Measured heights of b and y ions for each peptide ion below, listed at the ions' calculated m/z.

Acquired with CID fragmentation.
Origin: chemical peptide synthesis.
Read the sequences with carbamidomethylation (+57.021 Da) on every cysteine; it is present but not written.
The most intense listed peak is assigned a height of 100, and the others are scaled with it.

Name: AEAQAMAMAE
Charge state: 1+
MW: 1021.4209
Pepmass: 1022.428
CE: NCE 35
mz & rel_int [%] & Ion \\
400.183 & 2 & b4 \\
471.220 & 3 & b5 \\
552.216 & 2 & y5 \\
602.260 & 11 & b6 \\
623.253 & 2 & y6 \\
673.297 & 27 & b7 \\
751.311 & 2 & y7 \\
804.338 & 79 & b8 \\
822.348 & 3 & y8 \\
875.375 & 100 & b9 \\

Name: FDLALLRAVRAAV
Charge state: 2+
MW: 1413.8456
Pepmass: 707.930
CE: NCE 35
mz & rel_int [%] & Ion \\
376.187 & 2 & b3 \\
447.224 & 2 & b4 \\
515.330 & 2 & y5 \\
520.340 & 2 & y10²⁺ \\
560.308 & 1 & b5 \\
576.882 & 100 & y11²⁺ \\
578.353 & 7 & b10²⁺ \\
586.367 & 3 & y6 \\
613.872 & 2 & b11²⁺ \\
634.396 & 2 & y12²⁺ \\
649.391 & 7 & b12²⁺ \\
673.392 & 2 & b6 \\
829.493 & 1 & b7 \\
999.599 & 1 & b9 \\

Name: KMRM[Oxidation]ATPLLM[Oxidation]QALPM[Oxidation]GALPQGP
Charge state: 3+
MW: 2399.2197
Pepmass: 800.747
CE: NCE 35
mz & rel_int [%] & Ion \\
398.203 & 13 & y4 \\
473.254 & 1 & b8²⁺ \\
511.287 & 2 & y5 \\
529.796 & 2 & b9²⁺ \\
603.314 & 2 & b10²⁺ \\
667.343 & 2 & b11²⁺ \\
702.862 & 3 & b12²⁺ \\
759.404 & 16 & b13²⁺ \\
881.448 & 1 & b15²⁺ \\
883.434 & 8 & y9 \\
945.501 & 7 & b8 \\
996.518 & 1 & y10 \\
1002.019 & 100 & b18²⁺ \\
1050.545 & 3 & b19²⁺ \\
1114.575 & 29 & b20²⁺ \\
1143.085 & 15 & b21²⁺ \\

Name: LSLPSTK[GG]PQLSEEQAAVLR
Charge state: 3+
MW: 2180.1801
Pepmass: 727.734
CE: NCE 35
mz & rel_int [%] & Ion \\
288.203 & 42 & y2 \\
314.207 & 15 & b3 \\
329.206 & 3 & y6²⁺ \\
387.271 & 60 & y3 \\
393.727 & 7 & y7²⁺ \\
411.260 & 7 & b4 \\
421.243 & 2 & b7²⁺ \\
458.309 & 97 & y4 \\
469.769 & 4 & b8²⁺ \\
498.292 & 7 & b5 \\
501.764 & 15 & y9²⁺ \\
529.346 & 99 & y5 \\
533.798 & 8 & b9²⁺ \\
558.306 & 15 & y10²⁺ \\
590.340 & 28 & b10²⁺ \\
599.340 & 27 & b6 \\
622.336 & 3 & y11²⁺ \\
633.856 & 10 & b11²⁺ \\
657.404 & 72 & y6 \\
670.862 & 86 & y12²⁺ \\
698.378 & 19 & b12²⁺ \\
762.899 & 37 & b13²⁺ \\
786.447 & 69 & y7 \\
791.931 & 65 & y13²⁺ \\
826.928 & 30 & b14²⁺ \\
841.478 & 70 & b7 \\
842.455 & 100 & y14²⁺ \\
862.447 & 4 & b15²⁺ \\
885.971 & 39 & y15²⁺ \\
897.965 & 28 & b16²⁺ \\
915.489 & 37 & y8 \\
934.497 & 4 & y16²⁺ \\
938.531 & 4 & b8 \\
991.039 & 45 & y17²⁺ \\
1002.521 & 51 & y9 \\
1034.555 & 19 & y18²⁺ \\
1066.589 & 11 & b9 \\
1115.605 & 11 & y10 \\
1179.673 & 7 & b10 \\
1243.664 & 1 & y11 \\
1266.705 & 3 & b11 \\
1340.717 & 12 & y12 \\
1582.855 & 2 & y13 \\